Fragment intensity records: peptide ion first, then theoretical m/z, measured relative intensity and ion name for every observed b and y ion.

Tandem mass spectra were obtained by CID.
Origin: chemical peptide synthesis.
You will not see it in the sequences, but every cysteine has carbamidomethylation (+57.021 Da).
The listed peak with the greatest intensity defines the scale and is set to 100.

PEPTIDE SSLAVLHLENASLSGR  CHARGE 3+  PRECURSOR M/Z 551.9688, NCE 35
'683.875': 100 [y13^2+]
'740.394': 90 [b15^2+]
'740.418': 90 [y14^2+]
'519.289': 69 [y5]
'532.790': 58 [b10^2+]
'648.357': 54 [y12^2+]
'432.257': 38 [y4]
'598.823': 35 [y11^2+]
'611.825': 35 [b12^2+]
'319.172': 34 [y3]
'475.769': 30 [b9^2+]
'568.309': 29 [b11^2+]
'704.369': 25 [y7]
'590.326': 21 [y6]
'711.883': 18 [b14^2+]
'458.261': 15 [b5]
'668.367': 15 [b13^2+]
'359.193': 11 [b4]
'542.281': 10 [y10^2+]
'352.688': 8 [y7^2+]
'288.155': 8 [b3]
'950.531': 8 [b9]
'232.140': 7 [y2]
'417.209': 7 [y8^2+]
'175.071': 6 [b2]
'175.119': 6 [y1]
'473.751': 5 [y9^2+]
'708.404': 5 [b7]
'571.345': 4 [b6]
'260.148': 3 [y5^2+]
'783.934': 3 [y15^2+]
'821.488': 3 [b8]
'411.248': 2 [b8^2+]
'1064.573': 2 [b10]
'1135.611': 2 [b11]
'295.666': 2 [y6^2+]
'833.411': 1 [y8]
'354.706': 1 [b7^2+]
'216.632': 1 [y4^2+]
'1222.643': 1 [b12]
'946.495': 1 [y9]
'1083.554': 1 [y10]
'160.090': 1 [y3^2+]
'1295.707': 1 [y12]

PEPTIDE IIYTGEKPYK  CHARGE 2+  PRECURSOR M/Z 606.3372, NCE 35
'493.253': 100 [y8^2+]
'985.499': 85 [y8]
'822.436': 34 [y7]
'721.388': 28 [y6]
'549.795': 21 [y9^2+]
'535.324': 15 [y4]
'227.175': 12 [b2]
'407.229': 10 [y3]
'677.350': 7 [b6]
'390.239': 4 [b3]
'491.286': 4 [b4]
'1065.562': 4 [b9]
'805.445': 3 [b7]
'664.366': 3 [y5]
'411.721': 2 [y7^2+]
'1098.583': 2 [y9]
'548.308': 1 [b5]
'310.176': 1 [y2]
'902.498': 1 [b8]
'361.198': 1 [y6^2+]
'533.284': 1 [b9^2+]

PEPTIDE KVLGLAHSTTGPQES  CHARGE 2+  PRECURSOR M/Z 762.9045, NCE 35
'710.383': 100 [b14^2+]
'645.862': 24 [b13^2+]
'719.321': 19 [y7]
'719.456': 19 [b7]
'1008.584': 12 [b10]
'582.397': 11 [b6]
'1014.449': 11 [y10]
'806.353': 10 [y8]
'806.488': 10 [b8]
'1065.605': 10 [b11]
'907.536': 8 [b9]
'943.412': 8 [y9]
'511.360': 7 [b5]
'460.204': 7 [y4]
'618.273': 6 [y6]
'517.225': 6 [y5]
'1184.554': 6 [y12]
'1297.638': 5 [y13]
'649.323': 5 [y13^2+]
'581.833': 2 [b12^2+]
'533.306': 2 [b11^2+]
'341.255': 2 [b3]
'1396.707': 2 [y14]
'1290.716': 2 [b13]
'454.272': 2 [b9^2+]
'564.270': 2 [y11^2+]
'592.781': 1 [y12^2+]
'360.232': 1 [b7^2+]
'1127.533': 1 [y11]
'1162.658': 1 [b12]
'472.209': 1 [y9^2+]
'398.276': 1 [b4]
'228.171': 1 [b2]
'363.151': 1 [y3]
'235.092': 1 [y2]

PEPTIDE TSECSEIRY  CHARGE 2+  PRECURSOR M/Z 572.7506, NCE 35
'482.214': 100 [b8^2+]
'338.182': 80 [y2]
'827.372': 66 [y6]
'667.341': 58 [y5]
'451.266': 56 [y3]
'478.711': 50 [y7^2+]
'956.414': 49 [y7]
'807.319': 20 [b7]
'580.309': 20 [y4]
'522.227': 17 [y8^2+]
'478.160': 17 [b4]
'963.420': 15 [b8]
'694.235': 10 [b6]
'189.087': 10 [b2]
'318.130': 7 [b3]
'182.081': 7 [y1]
'414.189': 5 [y6^2+]
'1043.446': 4 [y8]
'334.174': 1 [y5^2+]

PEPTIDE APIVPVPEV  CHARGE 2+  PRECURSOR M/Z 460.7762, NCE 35
'577.371': 100 [b6]
'344.182': 99 [y3]
'803.466': 66 [b8]
'540.303': 61 [y5]
'381.250': 61 [b4]
'443.250': 35 [y4]
'674.424': 5 [b7]
'247.129': 4 [y2]
'282.181': 3 [b3]
'478.302': 3 [b5]
'639.371': 2 [y6]
'169.097': 1 [b2]
'752.455': 1 [y7]

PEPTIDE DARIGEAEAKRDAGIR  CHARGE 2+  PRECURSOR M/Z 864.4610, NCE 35
'806.948': 100 [y15^2+]
'416.262': 22 [y4]
'777.405': 17 [b15^2+]
'1312.660': 12 [b12]
'842.400': 9 [b8]
'642.321': 7 [b6]
'1197.633': 6 [b11]
'815.485': 6 [y7]
'531.289': 5 [y5]
'343.172': 5 [b3]
'1086.601': 5 [y10]
'886.522': 4 [y8]
'1553.803': 4 [b15]
'1385.750': 3 [y13]
'656.834': 3 [b12^2+]
'1041.532': 2 [b10]
'599.320': 2 [b11^2+]
'771.429': 2 [y14^2+]
'1272.666': 1 [y12]
'713.358': 1 [b7]
'720.863': 1 [b14^2+]
'693.378': 1 [y13^2+]
'1215.644': 1 [y11]
'513.278': 1 [b5]
'687.390': 1 [y6]
'636.836': 1 [y12^2+]
'1440.719': 1 [b14]
'345.224': 1 [y3]
'456.257': 1 [b4]
'1015.564': 1 [y9]
'1383.698': 1 [b13]
'913.437': 1 [b9]
'543.804': 1 [y10^2+]
'508.286': 1 [y9^2+]
'692.352': 1 [b13^2+]
'288.203': 1 [y2]
'608.326': 1 [y11^2+]

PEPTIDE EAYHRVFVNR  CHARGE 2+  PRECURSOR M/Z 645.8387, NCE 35
'581.317': 100 [y9^2+]
'1116.558': 40 [b9]
'634.367': 31 [y5]
'535.299': 18 [y4]
'1002.516': 12 [b8]
'558.783': 10 [b9^2+]
'464.267': 10 [y7^2+]
'289.162': 9 [y2]
'545.799': 8 [y8^2+]
'903.447': 8 [b7]
'388.230': 8 [y3]
'501.209': 7 [b4]
'657.310': 7 [b5]
'756.379': 6 [b6]
'790.468': 3 [y6]
'395.738': 2 [y6^2+]
'1161.628': 2 [y9]
'329.159': 1 [b5^2+]
'201.087': 1 [b2]
'378.693': 1 [b6^2+]
'927.527': 1 [y7]
'364.150': 1 [b3]
'1090.590': 1 [y8]

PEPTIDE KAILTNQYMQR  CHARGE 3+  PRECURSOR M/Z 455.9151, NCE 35
'434.218': 100 [y3]
'597.281': 67 [y4]
'385.232': 62 [b7^2+]
'527.261': 26 [y8^2+]
'527.355': 26 [b5]
'426.307': 23 [b4]
'420.195': 20 [y6^2+]
'303.178': 19 [y2]
'466.764': 18 [b8^2+]
'769.457': 18 [b7]
'299.144': 17 [y4^2+]
'641.398': 13 [b6]
'363.174': 12 [y5^2+]
'313.223': 10 [b3]
'470.719': 9 [y7^2+]
'532.284': 8 [b9^2+]
'217.613': 6 [y3^2+]
'725.340': 5 [y5]
'321.203': 5 [b6^2+]
'175.119': 5 [y1]
'596.313': 5 [b10^2+]
'619.322': 5 [y10^2+]
'583.803': 4 [y9^2+]
'200.139': 3 [b2]
'157.115': 2 [b3^2+]
'264.181': 2 [b5^2+]
'932.520': 2 [b8]
'152.092': 1 [y2^2+]
'839.383': 1 [y6]
'1053.515': 1 [y8]
'940.431': 1 [y7]

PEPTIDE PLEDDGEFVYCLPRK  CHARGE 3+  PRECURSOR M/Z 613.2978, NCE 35
'814.375': 100 [y13^2+]
'870.917': 33 [y14^2+]
'749.853': 20 [y12^2+]
'836.445': 19 [y6]
'673.381': 13 [y5]
'634.826': 12 [y10^2+]
'903.373': 9 [b8]
'400.267': 8 [y3]
'418.726': 8 [y6^2+]
'692.340': 7 [y11^2+]
'756.305': 7 [b7]
'513.351': 7 [y4]
'541.794': 6 [y8^2+]
'1002.441': 6 [b9]
'211.144': 4 [b2]
'455.214': 4 [b4]
'935.513': 4 [y7]
'570.241': 4 [b5]
'340.187': 2 [b3]
'846.390': 2 [b14^2+]
'468.260': 2 [y7^2+]
'1082.582': 2 [y8]
'337.194': 2 [y5^2+]
'1165.505': 1 [b10]
'606.316': 1 [y9^2+]
'627.262': 1 [b6]
'257.179': 1 [y4^2+]
'303.214': 1 [y2]
'1325.535': 1 [b11]
'1268.646': 1 [y10]
'1211.624': 1 [y9]
'1438.620': 1 [b12]
'1383.673': 1 [y11]
'200.637': 1 [y3^2+]
'1498.699': 1 [y12]

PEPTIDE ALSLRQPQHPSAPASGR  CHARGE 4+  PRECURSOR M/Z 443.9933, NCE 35
'530.282': 100 [y15^3+]
'643.852': 8 [b12^2+]
'244.135': 6 [y5^2+]
'185.128': 5 [b2]
'371.696': 4 [y8^2+]
'319.172': 3 [y3]
'567.976': 3 [y16^3+]
'501.271': 3 [y14^3+]
'487.262': 2 [y5]
'516.291': 2 [b9^2+]
'390.210': 2 [y4]
'552.781': 1 [y11^2+]
'429.570': 1 [b12^3+]
'463.576': 1 [y13^3+]
'533.618': 1 [b16^3+]
'727.897': 1 [b14^2+]
'279.653': 1 [y6^2+]
'514.611': 1 [b15^3+]
'272.160': 1 [b3]
'232.140': 1 [y2]
'335.206': 1 [b6^2+]
'608.333': 1 [b11^2+]
'368.856': 1 [y11^3+]
'564.817': 1 [b10^2+]
'405.891': 1 [b11^3+]
'485.600': 1 [b14^3+]
'504.254': 1 [y10^2+]
'742.384': 1 [y8]
'541.346': 1 [b5]
'175.119': 1 [y1]
'271.176': 1 [b5^2+]
'160.090': 1 [y3^2+]
'616.810': 1 [y12^2+]
'385.245': 1 [b4]
'344.530': 1 [b9^3+]
'669.404': 1 [b6]
'376.881': 1 [b10^3+]
'383.732': 1 [b7^2+]
'323.169': 1 [y7^2+]
'336.505': 1 [y10^3+]
'771.413': 1 [b15^2+]
'894.516': 1 [b8]
'692.378': 1 [b13^2+]
'794.919': 1 [y15^2+]
'1031.574': 1 [b9]

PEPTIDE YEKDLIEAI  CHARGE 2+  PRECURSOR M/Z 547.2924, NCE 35
'481.745': 100 [b8^2+]
'891.446': 39 [b7]
'962.483': 32 [b8]
'762.403': 22 [b6]
'445.266': 19 [y4]
'801.472': 18 [y7]
'446.227': 17 [b7^2+]
'203.139': 15 [y2]
'293.113': 11 [b2]
'649.319': 10 [b5]
'332.182': 9 [y3]
'536.235': 7 [b4]
'401.239': 4 [y7^2+]
'465.761': 3 [y8^2+]
'421.208': 3 [b3]
'673.377': 3 [y6]
'930.514': 2 [y8]
'558.350': 2 [y5]
'325.163': 1 [b5^2+]

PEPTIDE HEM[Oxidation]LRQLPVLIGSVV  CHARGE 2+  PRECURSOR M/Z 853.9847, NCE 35
'673.884': 100 [b11^2+]
'617.342': 63 [b10^2+]
'795.445': 60 [b14^2+]
'745.911': 48 [b13^2+]
'702.395': 36 [b12^2+]
'924.472': 33 [b7]
'783.497': 18 [y8]
'1120.593': 16 [b9]
'1233.677': 16 [b10]
'560.800': 15 [b9^2+]
'527.228': 8 [b4]
'811.388': 5 [b6]
'587.376': 5 [y6]
'1346.761': 5 [b11]
'474.292': 4 [y5]
'683.329': 3 [b5]
'511.266': 3 [b8^2+]
'785.455': 3 [y14^2+]
'896.582': 3 [y9]
'462.740': 2 [b7^2+]
'1440.861': 2 [y13]
'1180.741': 1 [y11]
'361.208': 1 [y4]
'267.109': 1 [b2]
'1293.825': 1 [y12]
'1569.903': 1 [y14]
'1403.783': 1 [b12]
'414.144': 1 [b3]
'647.416': 1 [y12^2+]
'1024.640': 1 [y10]
'1490.815': 1 [b13]
'1021.525': 1 [b8]
'686.445': 1 [y7]
'304.187': 1 [y3]

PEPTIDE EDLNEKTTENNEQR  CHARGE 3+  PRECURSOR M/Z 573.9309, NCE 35
'560.273': 100 [y9^2+]
'681.816': 96 [y11^2+]
'624.794': 85 [y10^2+]
'660.306': 77 [y5]
'738.358': 54 [y12^2+]
'432.220': 45 [y3]
'546.263': 44 [y4]
'303.178': 29 [y2]
'330.657': 29 [y5^2+]
'789.349': 23 [y6]
'445.702': 15 [y7^2+]
'496.226': 15 [y8^2+]
'395.178': 14 [y6^2+]
'795.871': 13 [y13^2+]
'530.743': 10 [b9^2+]
'773.337': 8 [b13^2+]
'175.119': 8 [y1]
'644.786': 7 [b11^2+]
'245.077': 7 [b2]
'601.246': 6 [b5]
'709.307': 5 [b12^2+]
'358.161': 4 [b3]
'472.204': 4 [b4]
'273.635': 4 [y4^2+]
'890.396': 4 [y7]
'587.765': 3 [b10^2+]
'415.698': 3 [b7^2+]
'991.444': 3 [y8]
'729.341': 2 [b6]
'830.389': 2 [b7]
'1060.479': 2 [b9]
'931.437': 1 [b8]
'365.174': 1 [b6^2+]
'216.614': 1 [y3^2+]
'1288.565': 1 [b11]

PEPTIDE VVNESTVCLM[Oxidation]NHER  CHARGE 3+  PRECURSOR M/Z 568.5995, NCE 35
'753.327': 100 [y12^2+]
'631.784': 11 [y10^2+]
'696.306': 7 [y11^2+]
'802.861': 5 [y13^2+]
'199.144': 5 [b2]
'588.268': 3 [y9^2+]
'488.210': 2 [y7^2+]
'537.745': 2 [y8^2+]
'442.230': 2 [b4]
'313.187': 1 [b3]
'529.262': 1 [b5]
'555.263': 1 [y4]
'408.195': 1 [y6^2+]
'815.383': 1 [y6]
'765.340': 1 [b13^2+]
'630.309': 1 [b6]
'351.653': 1 [y5^2+]
'702.299': 1 [y5]
'175.119': 1 [y1]
'304.162': 1 [y2]
'441.220': 1 [y3]
'975.414': 1 [y7]
'729.378': 1 [b7]
'1074.482': 1 [y8]
'221.114': 1 [y3^2+]
'889.408': 1 [b8]
'278.135': 1 [y4^2+]